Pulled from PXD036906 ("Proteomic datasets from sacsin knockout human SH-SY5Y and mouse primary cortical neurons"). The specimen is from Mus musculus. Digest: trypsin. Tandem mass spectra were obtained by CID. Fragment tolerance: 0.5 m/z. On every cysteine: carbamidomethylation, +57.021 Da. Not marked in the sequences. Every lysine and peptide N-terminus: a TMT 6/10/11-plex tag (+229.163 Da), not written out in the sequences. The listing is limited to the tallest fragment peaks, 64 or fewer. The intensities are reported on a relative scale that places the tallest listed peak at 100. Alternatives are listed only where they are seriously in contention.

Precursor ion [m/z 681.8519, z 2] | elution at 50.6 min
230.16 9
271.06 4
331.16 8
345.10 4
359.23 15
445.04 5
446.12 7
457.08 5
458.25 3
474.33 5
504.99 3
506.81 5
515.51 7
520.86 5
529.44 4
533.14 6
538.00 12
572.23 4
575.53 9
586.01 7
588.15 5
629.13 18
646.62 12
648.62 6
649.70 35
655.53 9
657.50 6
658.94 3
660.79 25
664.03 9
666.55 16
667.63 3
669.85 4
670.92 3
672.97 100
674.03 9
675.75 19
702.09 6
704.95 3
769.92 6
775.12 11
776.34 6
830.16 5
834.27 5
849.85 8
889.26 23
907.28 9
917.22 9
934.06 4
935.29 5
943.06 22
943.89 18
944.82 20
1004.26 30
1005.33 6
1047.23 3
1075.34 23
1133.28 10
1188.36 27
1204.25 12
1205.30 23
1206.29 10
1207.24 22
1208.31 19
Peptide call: ESSQNNWLR
Conf.: 99%
Lower-ranked matches: n/a
Mods: only the fixed ones; Precursor mass error: +0.1 ppm; Share of listed intensity explained: 37%; Bonds covered: 8 of 8; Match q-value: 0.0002; Neutral mass: 1361.689 Da; Order not shown by the fragments: none
Peak assignments:
  271.06 y2-NH3
  331.16 a1
  446.12 b2
  457.08 y3-NH3
  504.99 a3
  533.14 b3
  588.15 y4
  672.97 prec-H2O^2
  702.09 y5
  775.12 b5
  830.16 y6
  889.26 b6
  917.22 y7
  1004.26 y8
  1005.33 y8+i
  1075.34 b7
  1188.36 b8